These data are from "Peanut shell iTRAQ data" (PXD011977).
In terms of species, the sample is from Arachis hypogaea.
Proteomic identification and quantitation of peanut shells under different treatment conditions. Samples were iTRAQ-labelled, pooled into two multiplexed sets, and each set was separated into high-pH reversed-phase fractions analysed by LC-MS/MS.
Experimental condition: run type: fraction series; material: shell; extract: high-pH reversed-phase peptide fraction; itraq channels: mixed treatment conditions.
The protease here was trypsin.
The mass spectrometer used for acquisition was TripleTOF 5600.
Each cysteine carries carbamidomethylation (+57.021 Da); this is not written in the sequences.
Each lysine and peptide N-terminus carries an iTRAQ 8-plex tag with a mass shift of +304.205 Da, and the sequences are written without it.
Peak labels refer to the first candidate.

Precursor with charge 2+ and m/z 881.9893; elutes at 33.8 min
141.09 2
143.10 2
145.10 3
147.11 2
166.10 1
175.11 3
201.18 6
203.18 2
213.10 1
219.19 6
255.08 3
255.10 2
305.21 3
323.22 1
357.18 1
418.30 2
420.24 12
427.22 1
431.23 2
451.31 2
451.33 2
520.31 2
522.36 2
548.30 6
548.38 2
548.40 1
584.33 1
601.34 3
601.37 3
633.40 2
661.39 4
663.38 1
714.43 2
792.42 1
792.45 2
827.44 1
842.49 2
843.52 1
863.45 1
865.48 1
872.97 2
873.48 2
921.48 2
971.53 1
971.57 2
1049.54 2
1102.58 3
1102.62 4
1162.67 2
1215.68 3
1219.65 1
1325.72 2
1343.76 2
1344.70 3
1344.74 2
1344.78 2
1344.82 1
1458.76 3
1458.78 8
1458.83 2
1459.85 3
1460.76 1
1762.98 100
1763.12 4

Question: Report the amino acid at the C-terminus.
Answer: Arginine, written R.

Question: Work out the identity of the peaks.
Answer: y5+ (431.23) | y7+ (601.34) | y8+ (714.43) | y9+ (842.49) | y10+ (971.53) | y11+ (1102.58) | y12+ (1215.68) | b1+ (420.24) | b2+ (548.30) | b3+ (661.39) | b4+ (792.42) | b5+ (921.48) | b6+ (1049.54) | b8+ (1219.65) | y13-H2O+ (1325.72) | a2+ (520.31) | a3+ (633.40) | prec-H2O++ (872.97) | prec-NH3++ (873.48)

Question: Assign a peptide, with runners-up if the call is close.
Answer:
* DQIMEQLGLGGAAR (0.99)

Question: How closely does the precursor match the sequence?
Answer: From the calculated m/z, 881.9748, an error of +16.5 ppm follows.

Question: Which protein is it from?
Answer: Protein transport protein SEC23 (Ahy_B03g061792, A0A444ZRY2), residues 208 to 221.